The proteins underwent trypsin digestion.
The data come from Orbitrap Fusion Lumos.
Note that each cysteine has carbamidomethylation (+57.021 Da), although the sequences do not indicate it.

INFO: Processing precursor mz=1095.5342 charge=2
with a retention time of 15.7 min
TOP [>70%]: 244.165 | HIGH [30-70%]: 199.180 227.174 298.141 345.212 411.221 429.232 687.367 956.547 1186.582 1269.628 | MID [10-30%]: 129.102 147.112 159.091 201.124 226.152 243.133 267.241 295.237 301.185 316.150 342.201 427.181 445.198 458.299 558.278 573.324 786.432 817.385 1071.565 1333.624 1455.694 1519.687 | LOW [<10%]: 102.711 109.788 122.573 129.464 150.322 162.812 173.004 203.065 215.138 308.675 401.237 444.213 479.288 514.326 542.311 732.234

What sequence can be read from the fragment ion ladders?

For precursor m/z 1095.5342 and charge 2+: neutral mass 2189.054 Da.

Take water plus a proton (19.018) as the start and read the y series from the C-terminus:
y1 147.112: +128.094 = K
y2 244.165: +97.053 = P
y3 345.212: +101.047 = T
y4 458.299: +113.087 = L/I
y5 573.324: +115.025 = D
y6 687.367: +114.043 = N
y7 786.432: +99.065 = V
y? 1071.565: +285.133 = maybe E + R, or V + W; order not shown
y? 1186.582: +115.017 = D
y? 1333.624: +147.042 = M(+15.99)
From the final y ion to the whole peptide (MH+): 856.44 = a gap of unknown composition

b ladder as read from the N-terminus, with a proton (1.007) as the base:
b2 227.174: +226.167 = tentatively L/I + L/I
b3 342.201: +115.027 = D
b4 429.232: +87.031 = S
b5 542.311: +113.079 = L/I

The complement of y 1333.624 lies 315.13 from b 542.311: maybe E + W; order not shown

Partial sequence: <226.167>DSL<315.13>M(+15.99)D<285.133>VNDLTPK. Read L as L or I.

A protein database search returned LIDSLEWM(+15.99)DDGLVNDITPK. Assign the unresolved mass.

226.167 = LI (calculated 226.168)
315.13 = EW (calculated 315.122)
285.133 = DGL (calculated 285.132)
The peptide's calculated mass is 2189.056 Da.

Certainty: 99%
Peak assignments:
- y1-H2O+, 129.102
- y1+, 147.112
- immonium W, 159.091
- a2+, 199.180
- int. SL, 201.124
- int. DS, 203.065
- int. IT, 215.138
- y2-H2O+, 226.152
- b2+, 227.174
- int. LE, 243.133
- y2+, 244.165
- int. IDS-H2O, 298.141
- int. IDS, 316.150
- b3+, 342.201
- y3+, 345.212
- a4+, 401.237
- b4-H2O+, 411.221
- b4+, 429.232
- y4+, 458.299
- b5+, 542.311
- y5+, 573.324
- y6+, 687.367
- y7+, 786.432
- y10+, 1071.565
- y11+, 1186.582
- y12-CH4SO+, 1269.628
- y12+, 1333.624